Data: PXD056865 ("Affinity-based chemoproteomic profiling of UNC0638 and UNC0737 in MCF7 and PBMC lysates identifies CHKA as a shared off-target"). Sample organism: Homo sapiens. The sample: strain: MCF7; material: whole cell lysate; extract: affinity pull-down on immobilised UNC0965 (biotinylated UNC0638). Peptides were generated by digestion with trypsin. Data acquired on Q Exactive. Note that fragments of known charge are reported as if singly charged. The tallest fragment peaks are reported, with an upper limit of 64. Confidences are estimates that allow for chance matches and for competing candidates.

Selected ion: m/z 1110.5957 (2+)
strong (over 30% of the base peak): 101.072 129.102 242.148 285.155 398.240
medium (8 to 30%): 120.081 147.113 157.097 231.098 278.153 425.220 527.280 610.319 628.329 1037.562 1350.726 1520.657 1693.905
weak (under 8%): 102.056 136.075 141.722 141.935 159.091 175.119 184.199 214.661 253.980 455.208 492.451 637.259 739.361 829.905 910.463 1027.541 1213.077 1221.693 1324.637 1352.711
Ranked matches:
- (+43.01)-LQLETEIEALKEELLFMK | very likely, 90%
Precursor mass error: +0.4 ppm
Share of listed intensity explained: 80%
Cleavages seen: 11 of 17
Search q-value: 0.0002
From protein: Keratin, type I cytoskeletal 18 (KRT18, P05783)
Interpreted peaks: 101.072 [Q immonium], 102.056 [E immonium], 120.081 [F immonium], 129.102 [a1], 147.113 [y1], 157.097 [b1], 231.098 [internal ET], 242.148 [internal QL], 278.153 [y2], 285.155 [b2], 398.240 [b3], 425.220 [y3], 527.280 [b4], 610.319 [b5-H2O], 628.329 [b5], 739.361 [b6-H2O], 1037.562 [y8], 1221.693 [y10], 1350.726 [y11], 1693.905 [y14]